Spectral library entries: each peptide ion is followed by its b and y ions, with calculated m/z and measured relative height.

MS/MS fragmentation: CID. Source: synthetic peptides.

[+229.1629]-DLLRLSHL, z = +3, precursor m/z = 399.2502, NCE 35
(132.102 400) "y1"
(269.161 200) "y2"
(345.197 1200) "b1"
(364.237 400) "b4++"
(369.735 300) "y6++"
(420.779 200) "b5++"
(426.277 1400) "y7++"
(458.281 200) "b2"
(464.295 1899) "b6++"
(469.277 100) "y4"
(532.824 10000) "b7++"
(571.365 200) "b3"

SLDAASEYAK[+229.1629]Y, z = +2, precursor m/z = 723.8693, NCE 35
(316.150 200) "b3"
(387.187 200) "b4"
(458.225 500) "b5"
(495.261 200) "y6++"
(530.779 200) "y7++"
(539.339 2200) "y2"
(545.257 300) "b6"
(566.298 200) "y8++"
(610.376 2300) "y3"
(633.332 10000) "b10++"
(674.299 1000) "b7"
(680.353 300) "y10++"
(773.440 1700) "y4"
(837.362 700) "b8"
(902.482 800) "y5"
(908.400 1100) "b9"
(989.514 1500) "y6"
(1060.551 300) "y7"

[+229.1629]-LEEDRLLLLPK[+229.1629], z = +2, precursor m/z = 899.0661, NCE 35
(343.254 400) "b1"
(376.276 1700) "y1"
(472.297 1200) "b2"
(473.328 10000) "y2"
(541.387 4600) "y7++"
(549.821 300) "b7++"
(586.413 1600) "y3"
(598.900 1100) "y8++"
(601.339 900) "b3"
(606.363 600) "b8++"
(662.906 1801) "b9++"
(699.497 1000) "y4"
(711.432 600) "b10++"
(716.366 4299) "b4"
(727.943 300) "y10++"
(812.581 1300) "y5"
(872.468 1000) "b5"
(925.665 1200) "y6"
(985.552 400) "b6"
(1081.766 4500) "y7"
(1098.636 1100) "b7"
(1196.793 1000) "y8"
(1211.720 2600) "b8"
(1324.804 6699) "b9"
(1325.835 4199) "y9"
(1421.857 200) "b10"
(1454.878 400) "y10"

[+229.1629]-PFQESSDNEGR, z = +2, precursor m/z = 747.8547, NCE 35
(232.140 1500) "y2"
(327.223 100) "b1"
(361.183 200) "y3"
(447.183 200) "y8++"
(474.291 1200) "b2"
(475.226 7798) "y4"
(590.253 300) "y5"
(602.350 2000) "b3"
(677.285 400) "y6"
(731.393 3401) "b4"
(764.317 3000) "y7"
(818.425 1000) "b5"
(893.360 1000) "y8"
(905.457 600) "b6"
(1020.484 10000) "b7"
(1021.418 5098) "y9"
(1134.526 900) "b8"
(1168.487 600) "y10"
(1263.569 3301) "b9"
(1320.591 1200) "b10"

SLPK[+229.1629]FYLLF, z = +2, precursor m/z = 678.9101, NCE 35
(279.170 1300) "y2"
(392.254 600) "y3"
(401.755 200) "b5++"
(483.287 700) "b6++"
(539.829 1700) "b7++"
(555.318 500) "y4"
(578.852 10000) "y7++"
(596.371 7002) "b8++"
(635.394 800) "y8++"
(655.434 1000) "b4"
(702.386 200) "y5"
(802.502 600) "b5"
(965.566 1300) "b6"
(1078.650 2300) "b7"
(1156.697 400) "y7"

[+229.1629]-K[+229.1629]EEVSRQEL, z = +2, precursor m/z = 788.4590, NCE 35
(472.794 200) "b4++"
(516.310 300) "b5++"
(545.304 300) "y4"
(587.428 1100) "b1"
(594.361 3799) "b6++"
(632.336 1000) "y5"
(658.390 2500) "b7++"
(716.471 2300) "b2"
(722.912 9399) "b8++"
(731.405 10000) "y6"
(845.513 2300) "b3"
(860.447 1400) "y7"
(944.582 800) "b4"
(989.490 900) "y8"
(1031.614 200) "b5"
(1187.715 100) "b6"

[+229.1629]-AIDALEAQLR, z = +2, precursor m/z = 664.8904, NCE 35
(288.203 200) "y2"
(301.207 1801) "b1"
(400.735 200) "y7++"
(414.291 1100) "b2"
(416.262 200) "y3"
(487.299 4600) "y4"
(514.790 200) "y9++"
(529.318 9600) "b3"
(600.355 2700) "b4"
(616.341 900) "y5"
(713.440 2400) "b5"
(729.425 800) "y6"
(800.462 10000) "y7"
(842.482 5298) "b6"
(913.519 1500) "b7"
(915.489 2600) "y8"
(1028.573 2200) "y9"
(1041.578 1899) "b8"
(1154.662 1100) "b9"

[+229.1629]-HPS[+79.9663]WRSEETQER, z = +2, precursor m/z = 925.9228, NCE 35
(367.229 1000) "b1"
(432.220 100) "y3"
(533.268 900) "y4"
(631.280 100) "b3"
(662.310 800) "y5"
(694.286 2200) "y10++"
(742.812 500) "y11++"
(774.346 100) "b10++"
(791.353 300) "y6"
(838.867 400) "b11++"
(878.385 10000) "y7"
(973.461 300) "b5"
(1034.486 200) "y8"
(1189.535 200) "b7"
(1220.565 1000) "y9"
(1318.578 300) "b8"
(1387.564 900) "y10"
(1484.617 1899) "y11"
(1676.727 300) "b11"

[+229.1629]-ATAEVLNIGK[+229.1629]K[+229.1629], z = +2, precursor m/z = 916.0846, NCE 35
(301.207 700) "b1"
(376.276 3799) "y1"
(402.255 1200) "b2"
(473.292 1700) "b3"
(509.345 2100) "y5++"
(565.887 600) "y6++"
(602.335 6401) "b4"
(615.421 1600) "y7++"
(701.403 5000) "b5"
(715.461 1100) "y9++"
(728.450 2200) "b10++"
(733.534 2600) "y2"
(765.985 1600) "y10++"
(790.555 10000) "y3"
(814.487 4800) "b6"
(903.639 3000) "y4"
(928.530 3000) "b7"
(1017.682 6001) "y5"
(1041.614 3999) "b8"
(1098.636 800) "b9"
(1130.766 5801) "y6"
(1229.835 2800) "y7"
(1358.877 1899) "y8"
(1429.914 1801) "y9"
(1455.894 2100) "b10"
(1530.962 800) "y10"

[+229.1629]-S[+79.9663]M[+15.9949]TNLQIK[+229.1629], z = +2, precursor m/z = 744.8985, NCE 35
(376.276 10000) "y1"
(397.169 2300) "b1"
(422.776 200) "y5++"
(473.300 1200) "y6++"
(489.360 5098) "y2"
(544.204 700) "b2"
(546.818 800) "y7++"
(617.418 4500) "y3"
(645.252 1500) "b3"
(730.502 5200) "y4"
(759.295 800) "b4"
(844.545 3101) "y5"
(872.379 2300) "b5"
(945.593 2500) "y6"
(1000.437 1899) "b6"
(1092.628 2500) "y7"
(1113.521 3899) "b7"

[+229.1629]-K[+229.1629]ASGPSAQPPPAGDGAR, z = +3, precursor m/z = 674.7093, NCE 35
(303.178 900) "y3"
(322.162 200) "y7++"
(370.688 900) "y8++"
(373.252 100) "b3++"
(401.763 300) "b4++"
(419.214 1700) "y9++"
(475.226 200) "y5"
(493.805 500) "b6++"
(529.324 1400) "b7++"
(546.263 200) "y6"
(593.353 10000) "b8++"
(610.805 200) "y13++"
(639.315 200) "y14++"
(641.880 1100) "b9++"
(643.316 1200) "y7"
(658.465 500) "b2"
(740.369 1100) "y8"
(774.451 200) "b12++"
(802.519 200) "b4"
(837.421 3999) "y9"
(860.475 1500) "b14++"
(888.986 100) "b15++"
(924.504 300) "b16++"
(965.480 200) "y10"
(1036.517 100) "y11"
(1057.641 200) "b7"
(1185.699 1400) "b8"

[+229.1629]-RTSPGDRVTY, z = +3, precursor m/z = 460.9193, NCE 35
(182.081 1666) "y1"
(193.639 833) "b1++"
(244.163 833) "b2++"
(283.129 1666) "y2"
(287.679 1666) "b3++"
(364.716 833) "b5++"
(386.271 9165) "b1"
(404.203 3333) "y7++"
(422.230 10000) "b6++"
(500.280 833) "b7++"
(538.298 3750) "y4"
(600.338 417) "b9++"
(653.325 833) "y5"
(710.347 2500) "y6"
(807.400 3333) "y7"
(894.432 833) "y8"